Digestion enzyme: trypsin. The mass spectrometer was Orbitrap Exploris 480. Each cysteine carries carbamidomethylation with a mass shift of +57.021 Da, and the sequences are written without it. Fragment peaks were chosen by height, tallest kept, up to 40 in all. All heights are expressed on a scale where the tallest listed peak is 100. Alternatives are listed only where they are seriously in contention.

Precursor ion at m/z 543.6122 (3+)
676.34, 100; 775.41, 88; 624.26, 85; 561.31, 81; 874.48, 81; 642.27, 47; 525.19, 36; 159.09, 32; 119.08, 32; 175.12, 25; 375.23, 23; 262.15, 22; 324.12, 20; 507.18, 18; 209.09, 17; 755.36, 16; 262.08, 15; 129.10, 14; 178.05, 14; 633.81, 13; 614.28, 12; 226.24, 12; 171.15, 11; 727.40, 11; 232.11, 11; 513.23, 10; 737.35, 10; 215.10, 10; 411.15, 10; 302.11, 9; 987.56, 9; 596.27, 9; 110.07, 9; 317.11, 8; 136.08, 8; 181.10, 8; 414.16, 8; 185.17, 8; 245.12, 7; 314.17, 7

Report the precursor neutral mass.
Mass (neutral) 1627.815 Da, computed as (m/z − 1.00728) × 3.

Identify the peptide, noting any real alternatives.
  EPDSNVIVVDWLSR: high, 99%

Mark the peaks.
ion	m/z
y5+	676.34
y6+	775.41
b6-H2O+	624.26
y4+	561.31
y7+	874.48
b6+	642.27
b5-H2O+	525.19
imm(W)	159.09
y1+	175.12
y3+	375.23
y2+	262.15
b3-H2O+	324.12
b2-H2O+	209.09
b7+	755.36
a6+	614.28
internal-PDSNV	513.23
b7-H2O+	737.35
internal-VD	215.10
b4-H2O+	411.15
internal-DW	302.11
y8+	987.56
internal-DSN	317.11
internal-PDSN	414.16
y2-NH3+	245.12
internal-VVD	314.17

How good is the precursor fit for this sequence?
With a calculated m/z of 543.6141, the error comes to -3.6 ppm.

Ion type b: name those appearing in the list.
b6 and b7.